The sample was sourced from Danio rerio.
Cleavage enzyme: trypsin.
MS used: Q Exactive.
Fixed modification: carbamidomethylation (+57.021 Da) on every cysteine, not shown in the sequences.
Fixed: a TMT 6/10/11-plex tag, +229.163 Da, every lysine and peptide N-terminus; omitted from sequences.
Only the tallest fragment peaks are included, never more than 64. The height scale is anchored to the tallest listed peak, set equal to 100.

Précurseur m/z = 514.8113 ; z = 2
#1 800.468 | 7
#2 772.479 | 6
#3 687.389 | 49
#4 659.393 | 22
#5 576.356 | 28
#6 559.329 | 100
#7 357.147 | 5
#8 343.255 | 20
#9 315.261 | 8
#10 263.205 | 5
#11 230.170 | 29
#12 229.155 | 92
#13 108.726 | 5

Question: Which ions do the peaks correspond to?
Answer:
- y2, 229.16
- b1, 343.26
- b3, 559.33
- b4, 687.39
- b5, 800.47
- a1, 315.26
- a4, 659.39
- a5, 772.48
- intact tag, 230.17

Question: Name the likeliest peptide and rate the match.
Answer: LTDQLPL
Assignment confidence: 0.95
Other possibilities: nothing close

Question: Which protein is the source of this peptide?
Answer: Clathrin heavy chain (cltca, A0A286YAZ4), residues 772 to 778 (other genes whose proteins hold it: 3).

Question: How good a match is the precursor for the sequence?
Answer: The error is -3.5 ppm relative to the theoretical m/z of 514.8131.